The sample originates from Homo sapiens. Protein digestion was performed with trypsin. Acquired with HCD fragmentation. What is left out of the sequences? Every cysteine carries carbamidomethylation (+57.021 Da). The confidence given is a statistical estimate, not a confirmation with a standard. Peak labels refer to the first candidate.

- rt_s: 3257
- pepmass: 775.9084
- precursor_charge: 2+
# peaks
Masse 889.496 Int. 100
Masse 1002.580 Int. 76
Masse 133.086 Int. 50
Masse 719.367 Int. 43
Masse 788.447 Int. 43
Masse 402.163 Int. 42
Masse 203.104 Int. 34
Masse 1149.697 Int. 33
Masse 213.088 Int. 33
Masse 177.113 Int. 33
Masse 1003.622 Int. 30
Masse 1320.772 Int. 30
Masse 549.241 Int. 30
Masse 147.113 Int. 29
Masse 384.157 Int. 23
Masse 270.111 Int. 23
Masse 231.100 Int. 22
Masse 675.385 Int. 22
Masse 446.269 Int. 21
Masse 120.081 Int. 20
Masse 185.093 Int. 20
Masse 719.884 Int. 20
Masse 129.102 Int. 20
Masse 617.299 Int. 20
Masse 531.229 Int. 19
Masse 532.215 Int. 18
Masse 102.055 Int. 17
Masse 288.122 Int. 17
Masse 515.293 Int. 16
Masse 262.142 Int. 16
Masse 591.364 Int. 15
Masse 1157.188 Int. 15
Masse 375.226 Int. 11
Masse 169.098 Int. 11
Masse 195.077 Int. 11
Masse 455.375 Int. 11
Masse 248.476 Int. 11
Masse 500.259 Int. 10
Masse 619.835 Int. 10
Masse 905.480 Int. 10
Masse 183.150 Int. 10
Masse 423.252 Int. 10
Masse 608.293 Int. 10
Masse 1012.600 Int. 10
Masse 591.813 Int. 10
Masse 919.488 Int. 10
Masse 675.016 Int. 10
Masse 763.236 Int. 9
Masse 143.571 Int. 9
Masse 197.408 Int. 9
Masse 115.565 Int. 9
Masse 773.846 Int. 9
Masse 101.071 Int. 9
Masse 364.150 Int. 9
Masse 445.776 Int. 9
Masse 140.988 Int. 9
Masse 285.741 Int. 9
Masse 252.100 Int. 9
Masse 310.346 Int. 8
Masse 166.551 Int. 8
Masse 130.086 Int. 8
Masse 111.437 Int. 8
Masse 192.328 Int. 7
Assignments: 147.113 y1 | 262.142 y2 | 375.226 y3 | 446.269 y4 | 788.447 y7 | 889.496 y8 | 1002.580 y9 | 231.100 b2 | 288.122 b3 | 402.163 b4 | 129.102 y1-18 | 130.086 y1-17 | 213.088 b2-18 | 270.111 b3-18 | 384.157 b4-18 | 531.229 b5-18 | 102.055 a1 | 203.104 a2 | 101.071 imm. Q | 120.081 imm. F
Top hit: (+42.01)-STGNFLTLTQAIDK
Match probability: 99%
Close rivals: none in contention
PTMs: acetylation on the N-terminus | Elemental formula: C68H111N17O24 | Intensity explained: 47% | Cleavages seen: 10 of 13 | From protein: Leucine--tRNA ligase, cytoplasmic (LARS1, Q9P2J5) | Protein's organism: Homo sapiens | Stretches of unproven order: S1-T2, L8-Q10